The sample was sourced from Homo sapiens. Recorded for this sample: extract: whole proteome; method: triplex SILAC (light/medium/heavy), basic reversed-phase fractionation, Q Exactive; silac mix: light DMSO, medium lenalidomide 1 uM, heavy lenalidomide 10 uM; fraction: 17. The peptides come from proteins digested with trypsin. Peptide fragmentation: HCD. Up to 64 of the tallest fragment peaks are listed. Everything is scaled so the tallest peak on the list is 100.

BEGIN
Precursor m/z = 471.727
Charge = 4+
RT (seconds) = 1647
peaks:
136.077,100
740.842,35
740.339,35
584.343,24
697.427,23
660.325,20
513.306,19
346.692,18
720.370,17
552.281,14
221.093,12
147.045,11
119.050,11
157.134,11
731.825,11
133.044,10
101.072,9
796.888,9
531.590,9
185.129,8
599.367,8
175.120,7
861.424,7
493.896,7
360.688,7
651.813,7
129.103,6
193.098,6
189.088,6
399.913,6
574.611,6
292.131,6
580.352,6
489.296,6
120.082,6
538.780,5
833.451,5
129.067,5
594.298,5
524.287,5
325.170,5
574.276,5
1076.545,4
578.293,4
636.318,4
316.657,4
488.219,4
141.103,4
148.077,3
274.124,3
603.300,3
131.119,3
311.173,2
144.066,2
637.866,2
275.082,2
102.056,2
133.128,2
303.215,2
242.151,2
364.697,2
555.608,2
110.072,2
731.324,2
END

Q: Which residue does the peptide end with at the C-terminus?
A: R = arginine.

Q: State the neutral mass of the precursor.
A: 1882.879 Da, which is the difference m/z − 1.00728 multiplied by 4.

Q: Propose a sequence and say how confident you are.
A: YGALC(+57.02)NESKDEQWKR, 99%

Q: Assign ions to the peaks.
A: 175.120: y1, 303.215: y2, 489.296: y3, 861.424: y6, 1076.545: y8, 538.780: y8++, 603.300: y9++, 660.325: y10++, 740.339: y11++, 493.896: y11+++, 796.888: y12++, 531.590: y12+++, 574.276: y14+++, 221.093: b2, 292.131: b3, 364.697: y5-H2O++, 594.298: y9-H2O++, 651.813: y10-NH3++, 731.825: y11-NH3++, 193.098: a2, 129.067: int(GA), 157.134: int(AL-CO), 185.129: int(AL), 242.151: int(GAL), 274.124: int(LC(+57.02)), 275.082: int(C(+57.02)N), 101.072: imm. Q, 102.056: imm. E, 133.044: imm. C(cam), 136.077: imm. Y, 574.611: y14+++ iso1, 740.842: y11++ iso1

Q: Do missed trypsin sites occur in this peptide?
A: Cleavage did not occur after K9 and K14; the total is 2.

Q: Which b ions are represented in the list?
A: b2 and b3.